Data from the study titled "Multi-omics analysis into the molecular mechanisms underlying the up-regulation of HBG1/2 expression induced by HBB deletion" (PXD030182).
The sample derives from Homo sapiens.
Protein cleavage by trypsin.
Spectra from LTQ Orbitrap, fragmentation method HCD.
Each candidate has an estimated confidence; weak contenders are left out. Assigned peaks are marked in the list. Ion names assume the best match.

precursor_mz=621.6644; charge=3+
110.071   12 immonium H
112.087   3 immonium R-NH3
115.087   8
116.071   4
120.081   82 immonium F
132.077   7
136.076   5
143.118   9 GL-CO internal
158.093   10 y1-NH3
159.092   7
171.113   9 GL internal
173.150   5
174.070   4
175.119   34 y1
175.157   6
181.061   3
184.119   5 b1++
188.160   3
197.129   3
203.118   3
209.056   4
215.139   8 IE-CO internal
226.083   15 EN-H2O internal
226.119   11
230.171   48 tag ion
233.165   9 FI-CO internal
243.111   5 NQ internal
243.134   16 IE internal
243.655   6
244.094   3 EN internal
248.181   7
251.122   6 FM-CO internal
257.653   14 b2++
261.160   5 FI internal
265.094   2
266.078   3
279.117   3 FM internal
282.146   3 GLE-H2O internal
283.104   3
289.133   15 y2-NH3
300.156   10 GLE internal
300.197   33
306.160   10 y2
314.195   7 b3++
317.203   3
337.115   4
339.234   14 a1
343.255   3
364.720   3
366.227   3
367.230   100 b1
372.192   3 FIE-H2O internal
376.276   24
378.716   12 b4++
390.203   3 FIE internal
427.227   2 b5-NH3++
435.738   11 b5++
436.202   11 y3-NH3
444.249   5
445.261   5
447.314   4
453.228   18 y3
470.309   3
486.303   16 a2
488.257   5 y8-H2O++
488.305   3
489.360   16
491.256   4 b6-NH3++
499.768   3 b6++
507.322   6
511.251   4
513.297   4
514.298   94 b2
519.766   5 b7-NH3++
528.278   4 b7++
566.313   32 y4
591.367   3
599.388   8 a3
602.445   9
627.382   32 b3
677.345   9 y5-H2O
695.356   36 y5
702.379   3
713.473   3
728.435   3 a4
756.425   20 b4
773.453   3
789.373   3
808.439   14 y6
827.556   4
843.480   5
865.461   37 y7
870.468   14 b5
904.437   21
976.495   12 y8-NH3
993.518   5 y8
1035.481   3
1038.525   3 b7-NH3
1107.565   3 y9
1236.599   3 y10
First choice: [+229.1629]-HFIENQGLELFMR 99%
Theoretical neutral mass: 1861.9712 Da
Mass error: +0.1 ppm
Organism: Homo sapiens
Observed mass: 1861.971 Da